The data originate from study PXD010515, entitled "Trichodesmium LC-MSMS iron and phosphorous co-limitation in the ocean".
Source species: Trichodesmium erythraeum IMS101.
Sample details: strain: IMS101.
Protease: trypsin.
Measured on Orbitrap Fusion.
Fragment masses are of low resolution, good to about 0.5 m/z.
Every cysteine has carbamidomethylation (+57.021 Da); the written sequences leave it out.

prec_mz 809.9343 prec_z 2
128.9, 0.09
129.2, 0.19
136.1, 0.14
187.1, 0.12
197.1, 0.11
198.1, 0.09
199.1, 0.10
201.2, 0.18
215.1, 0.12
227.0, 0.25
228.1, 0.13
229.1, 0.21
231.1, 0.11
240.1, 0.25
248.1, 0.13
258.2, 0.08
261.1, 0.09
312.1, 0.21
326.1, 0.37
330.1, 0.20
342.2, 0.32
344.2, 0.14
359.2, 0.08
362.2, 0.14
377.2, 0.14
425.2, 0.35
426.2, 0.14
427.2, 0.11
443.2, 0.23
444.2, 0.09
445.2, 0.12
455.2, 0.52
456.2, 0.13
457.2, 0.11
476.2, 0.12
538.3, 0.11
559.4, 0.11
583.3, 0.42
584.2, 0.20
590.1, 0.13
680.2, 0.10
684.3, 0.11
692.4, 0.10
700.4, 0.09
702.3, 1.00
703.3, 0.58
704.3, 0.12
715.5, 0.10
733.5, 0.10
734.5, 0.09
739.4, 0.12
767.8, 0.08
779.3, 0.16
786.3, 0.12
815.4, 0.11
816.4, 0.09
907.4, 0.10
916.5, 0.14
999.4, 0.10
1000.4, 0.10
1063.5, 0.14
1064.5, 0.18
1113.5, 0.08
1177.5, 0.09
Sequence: IDLTLM[Oxidation]TIPEVEKT
Assignment confidence: secure
PTMs: oxidation on M6
Chemical formula: C71H123N15O25S
Precursor error: +0.3 ppm
Explained intensity: 34%
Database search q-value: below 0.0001
From protein: DUF2854 domain-containing protein (Tery_3542, Q10YP5)
Location: 173-186
Species: Trichodesmium erythraeum
Precursor neutral mass: 1617.854 Da
Residues the ladder does not order: I1-D2, P9-E10, K13-T14
Fragment ions: 248.1: y2 +KT, 377.2: y3 +E, 476.2: y4 +V, 702.3: y6 +PE, 815.4: y7 +I, 916.5: y8 +T, 1063.5: y9 +M[Oxidation], 229.1: b2 +ID, 342.2: b3 +L, 443.2: b4 +T, 231.1: y2-NH3, 359.2: y3-H2O, 684.3: y6-H2O, 425.2: b4-H2O, 538.3: b5-H2O, 201.2: a2, 426.2: b4-H2O iso1, 444.2: b4 iso1